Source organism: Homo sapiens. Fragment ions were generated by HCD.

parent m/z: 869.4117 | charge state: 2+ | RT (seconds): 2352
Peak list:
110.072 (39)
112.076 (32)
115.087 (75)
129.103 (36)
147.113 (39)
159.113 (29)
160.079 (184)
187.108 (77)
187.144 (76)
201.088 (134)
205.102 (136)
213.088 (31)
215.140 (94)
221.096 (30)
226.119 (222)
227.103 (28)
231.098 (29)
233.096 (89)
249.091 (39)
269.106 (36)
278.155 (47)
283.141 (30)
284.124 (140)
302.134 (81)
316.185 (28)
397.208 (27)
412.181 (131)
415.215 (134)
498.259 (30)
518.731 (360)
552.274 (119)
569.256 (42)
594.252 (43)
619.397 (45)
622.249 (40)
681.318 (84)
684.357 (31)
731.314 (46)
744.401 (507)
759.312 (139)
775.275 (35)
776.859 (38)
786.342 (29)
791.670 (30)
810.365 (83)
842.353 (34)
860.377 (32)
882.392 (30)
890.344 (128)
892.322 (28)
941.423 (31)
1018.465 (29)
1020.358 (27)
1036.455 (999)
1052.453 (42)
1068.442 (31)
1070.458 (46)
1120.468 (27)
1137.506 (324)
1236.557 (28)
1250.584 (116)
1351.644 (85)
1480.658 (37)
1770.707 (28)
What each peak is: 1036.46 is y8, 518.73 is y8^2, 1137.51 is y9, 284.12 is int. AET-H2O, 759.31 is int. PEEEHH, 201.09 is int. AE, 415.22 is y3, 552.27 is y4, 1250.58 is y10, 215.14 is int. TL, 1351.64 is y11, 681.32 is y5, 810.37 is y6, 302.13 is int. AET, 187.11 is b2, 187.14 is int. TL-CO, 278.16 is y2, 569.26 is y9^2, 622.25 is int. PEEEH, 110.07 is H immonium, 147.11 is y1, 129.10 is y1-H2O, 269.11 is int. HM, 213.09 is int. ET-H2O, 684.36 is b7-H2O, 231.10 is int. ET, 159.11 is a2, 227.10 is int. PE, 1120.47 is y9-NH3
Potential peptides:
1. SVAETLTPEEEHHMK (very strong)
Bonds covered: 11 of 14 | From protein: Rho guanine nucleotide exchange factor 38 (ARHGEF38, Q9NXL2) | Residues: 75-89 | Precursor neutral mass: 1736.809 Da | Stretches of unproven order: S1-V2, A3-E4, P8-E9